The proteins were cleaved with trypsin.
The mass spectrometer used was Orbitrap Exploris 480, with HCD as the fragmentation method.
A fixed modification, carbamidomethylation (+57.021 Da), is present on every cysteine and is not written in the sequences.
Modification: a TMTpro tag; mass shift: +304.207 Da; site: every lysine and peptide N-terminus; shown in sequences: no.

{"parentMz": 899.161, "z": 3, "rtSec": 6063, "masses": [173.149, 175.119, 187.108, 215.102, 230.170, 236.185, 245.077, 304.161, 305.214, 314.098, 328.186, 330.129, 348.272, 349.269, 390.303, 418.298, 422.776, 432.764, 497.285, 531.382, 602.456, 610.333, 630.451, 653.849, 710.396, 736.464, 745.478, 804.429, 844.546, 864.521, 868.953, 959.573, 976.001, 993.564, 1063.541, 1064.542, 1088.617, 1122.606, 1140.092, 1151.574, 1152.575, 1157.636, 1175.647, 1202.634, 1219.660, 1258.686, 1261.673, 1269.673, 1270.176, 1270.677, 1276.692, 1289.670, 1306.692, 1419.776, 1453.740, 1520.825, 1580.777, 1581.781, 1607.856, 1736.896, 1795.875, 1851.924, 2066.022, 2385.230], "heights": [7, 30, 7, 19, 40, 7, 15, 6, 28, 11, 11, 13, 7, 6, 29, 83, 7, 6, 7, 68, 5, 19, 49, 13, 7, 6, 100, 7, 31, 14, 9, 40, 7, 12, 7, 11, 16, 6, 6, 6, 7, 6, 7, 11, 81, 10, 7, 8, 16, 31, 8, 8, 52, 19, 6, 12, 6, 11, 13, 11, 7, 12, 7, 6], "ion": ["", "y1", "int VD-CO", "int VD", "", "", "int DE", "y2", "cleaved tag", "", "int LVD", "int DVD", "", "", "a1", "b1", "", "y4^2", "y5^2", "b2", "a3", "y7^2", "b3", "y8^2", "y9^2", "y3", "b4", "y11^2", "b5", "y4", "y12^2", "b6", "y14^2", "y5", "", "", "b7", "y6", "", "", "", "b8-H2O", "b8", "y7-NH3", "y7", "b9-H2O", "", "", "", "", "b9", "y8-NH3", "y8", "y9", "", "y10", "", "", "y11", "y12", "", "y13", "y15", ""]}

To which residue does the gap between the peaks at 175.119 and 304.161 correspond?
The difference is 129.042, which corresponds to glutamate (E), residue mass 129.043.

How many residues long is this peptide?
The peptide is 18 residues long.

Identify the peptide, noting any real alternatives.
LLVDVDESTLSPEEQKER
Confidence: 99%

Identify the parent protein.
Splicing factor 3B subunit 1 (SF3B1, O75533), residues 478 to 495.

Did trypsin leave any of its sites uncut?
n = 1; after K16.